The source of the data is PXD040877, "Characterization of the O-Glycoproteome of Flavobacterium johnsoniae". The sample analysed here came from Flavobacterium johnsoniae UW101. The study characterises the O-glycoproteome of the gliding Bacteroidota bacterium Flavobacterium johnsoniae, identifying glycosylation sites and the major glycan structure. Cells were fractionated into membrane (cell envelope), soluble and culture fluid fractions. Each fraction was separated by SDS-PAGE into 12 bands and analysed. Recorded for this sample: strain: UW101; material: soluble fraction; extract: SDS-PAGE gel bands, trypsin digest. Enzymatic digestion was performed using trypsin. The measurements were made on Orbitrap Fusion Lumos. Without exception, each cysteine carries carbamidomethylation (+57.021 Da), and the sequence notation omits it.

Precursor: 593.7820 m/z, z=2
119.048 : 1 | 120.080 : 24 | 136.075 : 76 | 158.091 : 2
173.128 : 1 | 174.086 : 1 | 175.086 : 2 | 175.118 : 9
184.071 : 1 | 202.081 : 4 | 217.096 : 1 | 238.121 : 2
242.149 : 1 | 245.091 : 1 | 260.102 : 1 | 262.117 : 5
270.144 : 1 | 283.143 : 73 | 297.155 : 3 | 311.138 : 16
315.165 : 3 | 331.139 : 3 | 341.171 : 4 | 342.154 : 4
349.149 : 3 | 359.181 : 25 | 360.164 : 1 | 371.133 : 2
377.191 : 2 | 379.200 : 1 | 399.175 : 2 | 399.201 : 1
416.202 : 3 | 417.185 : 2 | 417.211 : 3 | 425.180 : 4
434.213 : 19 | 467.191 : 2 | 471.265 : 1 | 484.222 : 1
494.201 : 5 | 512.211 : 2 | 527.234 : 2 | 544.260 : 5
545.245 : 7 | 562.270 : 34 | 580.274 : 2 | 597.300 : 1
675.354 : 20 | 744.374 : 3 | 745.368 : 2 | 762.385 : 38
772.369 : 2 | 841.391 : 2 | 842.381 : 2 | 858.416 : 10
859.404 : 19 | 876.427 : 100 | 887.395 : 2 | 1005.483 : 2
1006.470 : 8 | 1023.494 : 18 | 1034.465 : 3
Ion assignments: 175.12: y1, 377.19: y2, 434.21: y3, 562.27: y4, 675.35: y5, 762.39: y6, 876.43: y7, 1023.49: y8, 311.14: b2, 425.18: b3, 512.21: b4, 158.09: y1-NH3, 359.18: y2-H2O, 360.16: y2-NH3, 416.20: y3-H2O, 417.19: y3-NH3, 544.26: y4-H2O, 545.25: y4-NH3, 744.37: y6-H2O, 858.42: y7-H2O, 859.40: y7-NH3, 1005.48: y8-H2O, 1006.47: y8-NH3, 494.20: b4-H2O, 283.14: a2, 174.09: internal NS-CO, 184.07: internal NS-H2O, 202.08: internal NS, 242.15: internal IQ, 260.10: internal GW(ox), 262.12: internal FN, 297.16: internal NSI-H2O, 315.17: internal NSI, 331.14: internal FNS-H2O, 349.15: internal FNS, 120.08: immonium F, 136.08: immonium Y
Plausible peptides:
1. YFNSIQGW(ox)R, 0.90
Mods: oxidation on W8
Molecular formula: C55H75N15O15
Theoretical neutral mass: 1185.5567 Da
Mass error: -6.1 ppm
Share of listed intensity explained: 92%
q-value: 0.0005
Observed mass: 1185.549 Da